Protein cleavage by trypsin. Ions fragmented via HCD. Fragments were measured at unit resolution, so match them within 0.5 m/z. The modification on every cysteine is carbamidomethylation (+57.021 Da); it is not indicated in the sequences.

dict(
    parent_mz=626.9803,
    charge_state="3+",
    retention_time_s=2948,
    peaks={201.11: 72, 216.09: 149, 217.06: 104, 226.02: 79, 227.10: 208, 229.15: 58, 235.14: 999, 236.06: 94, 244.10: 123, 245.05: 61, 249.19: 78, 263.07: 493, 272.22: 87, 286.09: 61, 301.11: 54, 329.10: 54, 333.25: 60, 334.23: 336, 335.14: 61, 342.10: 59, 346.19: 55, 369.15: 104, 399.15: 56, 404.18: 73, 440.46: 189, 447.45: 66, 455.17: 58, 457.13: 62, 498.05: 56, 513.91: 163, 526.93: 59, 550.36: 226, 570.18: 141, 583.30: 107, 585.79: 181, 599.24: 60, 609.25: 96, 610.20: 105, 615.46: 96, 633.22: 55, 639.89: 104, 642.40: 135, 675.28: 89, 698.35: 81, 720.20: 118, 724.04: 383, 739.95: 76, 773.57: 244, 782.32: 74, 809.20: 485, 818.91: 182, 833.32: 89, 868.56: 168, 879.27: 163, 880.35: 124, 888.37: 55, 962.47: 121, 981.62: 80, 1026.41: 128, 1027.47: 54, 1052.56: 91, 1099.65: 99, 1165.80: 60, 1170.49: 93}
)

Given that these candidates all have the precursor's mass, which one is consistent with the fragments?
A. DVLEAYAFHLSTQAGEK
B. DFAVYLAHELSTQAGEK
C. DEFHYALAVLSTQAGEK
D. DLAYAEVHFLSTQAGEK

DFAVYLAHELSTQAGEK, option B.

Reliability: confident
Fragment ions:
a2 235.14
b2 263.07
y3 333.25
b3 334.23
y4 404.18
y10²⁺ 550.36
y11²⁺ 585.79
y6 633.22
y12²⁺ 642.40
y7 720.20
y13²⁺ 724.04
y14²⁺ 773.57
y15²⁺ 809.20
y8 833.32
y9 962.47
y10 1099.65
y11 1170.49